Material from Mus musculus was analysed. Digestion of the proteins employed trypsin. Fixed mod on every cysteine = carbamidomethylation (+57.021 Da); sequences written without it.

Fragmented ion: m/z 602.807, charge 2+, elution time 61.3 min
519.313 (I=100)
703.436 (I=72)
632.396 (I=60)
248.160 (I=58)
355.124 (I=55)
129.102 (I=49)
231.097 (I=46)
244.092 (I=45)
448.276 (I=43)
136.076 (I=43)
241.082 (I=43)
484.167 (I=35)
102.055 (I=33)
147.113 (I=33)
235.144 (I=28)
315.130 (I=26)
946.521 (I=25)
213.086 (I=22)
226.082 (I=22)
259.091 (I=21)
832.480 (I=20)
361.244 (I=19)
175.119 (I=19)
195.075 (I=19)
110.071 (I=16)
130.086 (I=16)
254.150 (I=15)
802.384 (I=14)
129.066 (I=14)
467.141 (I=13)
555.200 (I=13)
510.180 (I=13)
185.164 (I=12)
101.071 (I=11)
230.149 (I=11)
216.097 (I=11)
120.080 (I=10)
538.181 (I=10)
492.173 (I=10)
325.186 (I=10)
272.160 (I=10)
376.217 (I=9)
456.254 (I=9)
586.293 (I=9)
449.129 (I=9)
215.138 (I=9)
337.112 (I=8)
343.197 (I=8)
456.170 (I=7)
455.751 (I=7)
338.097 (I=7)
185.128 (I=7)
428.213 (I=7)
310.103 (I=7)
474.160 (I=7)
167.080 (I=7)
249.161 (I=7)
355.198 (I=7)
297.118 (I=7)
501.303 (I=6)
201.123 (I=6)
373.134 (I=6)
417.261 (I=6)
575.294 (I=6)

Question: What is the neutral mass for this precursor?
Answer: Neutral mass = 2 × (m/z − 1.00728) = 1203.599 Da.

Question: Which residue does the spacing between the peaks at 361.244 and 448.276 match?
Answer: It works out to 87.032, which fits serine (S) (residue mass 87.032).

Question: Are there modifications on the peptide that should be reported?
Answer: Nope.

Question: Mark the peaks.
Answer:
| m/z | ion |
|---|---|
| 147.11 | y1+ +K |
| 248.16 | y2+ +T |
| 361.24 | y3+ +I |
| 448.28 | y4+ +S |
| 519.31 | y5+ +A |
| 632.40 | y6+ +I |
| 703.44 | y7+ +A |
| 832.48 | y8+ +E |
| 946.52 | y9+ +N |
| 259.09 | b2+ +EE |
| 373.13 | b3+ +N |
| 129.10 | y1-H2O+ |
| 130.09 | y1-NH3+ |
| 230.15 | y2-H2O+ |
| 501.30 | y5-H2O+ |
| 241.08 | b2-H2O+ |
| 355.12 | b3-H2O+ |
| 484.17 | b4-H2O+ |
| 555.20 | b5-H2O+ |
| 102.06 | a1+ |
| 231.10 | a2+ |
| 185.13 | internal AI |
| 201.12 | internal SI |
| 215.14 | internal IT |
| 216.10 | internal EN-CO |
| 226.08 | internal EN-H2O |
| 244.09 | internal EN |
| 254.15 | internal IAS-H2O |
| 272.16 | internal IAS |
| 297.12 | internal NEA-H2O |
| 315.13 | internal NEA |
| 343.20 | internal AIAS |
| 428.21 | internal NEAI |

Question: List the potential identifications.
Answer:
1. EENEAIASITK, probability 0.99

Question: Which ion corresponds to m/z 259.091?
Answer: That peak, m/z 259.091, is b2+: the first 2 residues (EE), charge 1+.

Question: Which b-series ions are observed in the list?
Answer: b2 and b3.

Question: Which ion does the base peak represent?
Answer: You are looking at y5+ at m/z 519.313, which corresponds to the last 5 residues (ASITK), charge 1+.